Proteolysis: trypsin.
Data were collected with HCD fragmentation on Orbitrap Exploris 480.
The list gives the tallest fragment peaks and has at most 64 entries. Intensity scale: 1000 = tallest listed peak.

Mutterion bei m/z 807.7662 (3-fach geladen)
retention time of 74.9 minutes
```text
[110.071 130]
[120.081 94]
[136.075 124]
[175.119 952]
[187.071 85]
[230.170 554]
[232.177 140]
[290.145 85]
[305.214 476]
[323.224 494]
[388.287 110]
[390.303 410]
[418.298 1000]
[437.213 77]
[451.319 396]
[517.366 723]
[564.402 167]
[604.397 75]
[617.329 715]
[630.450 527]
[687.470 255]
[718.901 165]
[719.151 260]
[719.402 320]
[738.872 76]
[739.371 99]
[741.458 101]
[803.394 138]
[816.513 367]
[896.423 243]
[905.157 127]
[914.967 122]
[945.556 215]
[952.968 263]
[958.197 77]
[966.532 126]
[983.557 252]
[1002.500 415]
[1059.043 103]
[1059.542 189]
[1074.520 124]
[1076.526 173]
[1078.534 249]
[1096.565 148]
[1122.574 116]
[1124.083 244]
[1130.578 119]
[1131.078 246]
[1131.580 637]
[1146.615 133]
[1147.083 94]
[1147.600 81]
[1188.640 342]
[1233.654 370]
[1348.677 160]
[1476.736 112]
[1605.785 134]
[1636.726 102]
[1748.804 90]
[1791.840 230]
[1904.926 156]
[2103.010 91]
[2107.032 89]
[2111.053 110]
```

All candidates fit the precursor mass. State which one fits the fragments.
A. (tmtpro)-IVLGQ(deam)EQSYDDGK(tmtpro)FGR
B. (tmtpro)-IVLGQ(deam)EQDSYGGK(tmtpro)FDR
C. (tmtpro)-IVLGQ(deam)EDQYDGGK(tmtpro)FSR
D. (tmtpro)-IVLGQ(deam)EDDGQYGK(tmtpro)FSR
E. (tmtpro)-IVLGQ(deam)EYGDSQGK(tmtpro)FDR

B.

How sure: 99%
Ions assigned: 120.08 (immonium F); 136.08 (immonium Y); 175.12 (y1); 187.07 (int(GQ(deam))); 290.15 (y2); 305.21 (intact tag); 390.30 (a1); 418.30 (b1); 437.21 (y3); 517.37 (b2); 617.33 (y8 2+); 630.45 (b3); 687.47 (b4); 738.87 (y10 2+); 739.37 (y10 2+ isotope); 803.39 (y11 2+); 816.51 (b5); 896.42 (y13 2+); 945.56 (b6); 952.97 (y14 2+); 966.53 (y6-NH3); 983.56 (y6); 1002.50 (y15 2+); 1124.08 (b15 2+); 1146.62 (y7); 1188.64 (b8); 1233.65 (y8); 1348.68 (y9); 1476.74 (y10); 1605.79 (y11); 1791.84 (y13); 1904.93 (y14)